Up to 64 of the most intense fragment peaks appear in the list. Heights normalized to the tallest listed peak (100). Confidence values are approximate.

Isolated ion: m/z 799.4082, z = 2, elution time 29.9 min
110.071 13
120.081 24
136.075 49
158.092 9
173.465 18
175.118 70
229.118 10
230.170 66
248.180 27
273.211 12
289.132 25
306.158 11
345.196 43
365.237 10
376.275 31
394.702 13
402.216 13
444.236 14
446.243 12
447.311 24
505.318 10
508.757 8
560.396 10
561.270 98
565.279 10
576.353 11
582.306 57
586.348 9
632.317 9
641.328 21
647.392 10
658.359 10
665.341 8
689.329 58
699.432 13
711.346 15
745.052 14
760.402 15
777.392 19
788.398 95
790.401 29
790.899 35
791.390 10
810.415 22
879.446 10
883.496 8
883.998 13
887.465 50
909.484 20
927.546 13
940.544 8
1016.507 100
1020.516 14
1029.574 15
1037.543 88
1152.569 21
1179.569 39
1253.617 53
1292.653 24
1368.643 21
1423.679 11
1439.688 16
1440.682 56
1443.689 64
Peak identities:
  175.118 y1 +R
  306.158 y2 +M
  582.306 y4 +YL
  711.346 y5 +E
  810.415 y6 +V
  909.484 y7 +V
  1037.543 y8 +Q
  1152.569 y9 +D
  1253.617 y10 +T
  345.196 b1 +(+229.16)-D
  446.243 b2 +T
  561.270 b3 +D
  689.329 b4 +Q
  788.398 b5 +V
  887.465 b6 +V
  1016.507 b7 +E
  1179.569 b8 +Y
  1292.653 b9 +L
  158.092 y1-NH3
  289.132 y2-NH3
  402.216 y3-NH3
  565.279 y4-NH3
  1020.516 y8-NH3
  760.402 a5
  790.401 precursor-H2O++
  790.899 precursor-NH3++
  229.118 int(VE)
  136.075 Y immonium
  230.170 whole tag
Best candidate: (+229.16)-DTDQVVEYLMR 99%
Modified residues: a TMT 6/10/11-plex tag on the N-terminus; Molecular formula: C66[13C]4H113N16[15N]O23S; Precursor mass error: -0.1 ppm; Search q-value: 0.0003; Protein match: Pentafunctional AROM polypeptide (CTHT_0008860, G0S061); Stretches of unproven order: none

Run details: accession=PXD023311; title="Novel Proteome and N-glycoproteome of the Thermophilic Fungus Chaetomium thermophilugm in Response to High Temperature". Sample organism: Thermochaetoides thermophila. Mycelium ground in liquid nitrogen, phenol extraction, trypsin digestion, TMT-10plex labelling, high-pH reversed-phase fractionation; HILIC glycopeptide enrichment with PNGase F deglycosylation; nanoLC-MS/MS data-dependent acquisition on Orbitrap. Experimental condition: strain: CGMCC 3.17990; material: mycelium; medium: CCM medium; time: 3 days growth; temperature: 30, 50 and 55 °C mixed in one TMT set; fraction: 12. Enzymatic digestion was performed using trypsin. Spectra were recorded on Q Exactive Plus using HCD fragmentation.